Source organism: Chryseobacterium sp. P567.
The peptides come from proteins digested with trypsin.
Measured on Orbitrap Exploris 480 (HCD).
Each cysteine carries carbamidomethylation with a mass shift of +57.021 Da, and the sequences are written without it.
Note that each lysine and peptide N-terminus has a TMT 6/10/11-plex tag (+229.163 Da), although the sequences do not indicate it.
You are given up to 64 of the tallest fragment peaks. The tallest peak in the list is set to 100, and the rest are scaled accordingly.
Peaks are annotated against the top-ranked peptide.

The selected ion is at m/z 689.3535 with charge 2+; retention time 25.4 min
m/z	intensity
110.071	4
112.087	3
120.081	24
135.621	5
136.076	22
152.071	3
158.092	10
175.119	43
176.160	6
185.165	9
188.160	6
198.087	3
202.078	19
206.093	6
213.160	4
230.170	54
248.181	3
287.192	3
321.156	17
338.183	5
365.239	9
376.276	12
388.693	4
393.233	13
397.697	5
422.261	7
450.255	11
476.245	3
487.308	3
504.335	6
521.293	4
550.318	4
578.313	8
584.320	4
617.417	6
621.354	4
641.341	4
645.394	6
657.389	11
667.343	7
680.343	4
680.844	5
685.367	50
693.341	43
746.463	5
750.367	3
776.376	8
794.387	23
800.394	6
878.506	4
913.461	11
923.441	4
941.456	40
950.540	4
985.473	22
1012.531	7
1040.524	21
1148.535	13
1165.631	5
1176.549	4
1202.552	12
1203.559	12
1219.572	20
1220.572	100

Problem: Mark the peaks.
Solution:
175.119	y1
338.183	y2
584.320	y4
685.367	y5
800.394	y6
985.473	y8
393.233	b1
450.255	b2
578.313	b3
693.341	b4
794.387	b5
941.456	b6
1040.524	b7
158.092	y1-17
321.156	y2-17
776.376	b5-18
923.441	b6-18
365.239	a1
422.261	a2
550.318	a3
913.461	a6
1012.531	a7
680.343	prec-18^2
680.844	prec-17^2
112.087	Imm-R-17
120.081	Imm-F
136.076	Imm-Y
230.170	cleaved tag

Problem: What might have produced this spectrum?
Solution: YGQDTFVYR (0.99)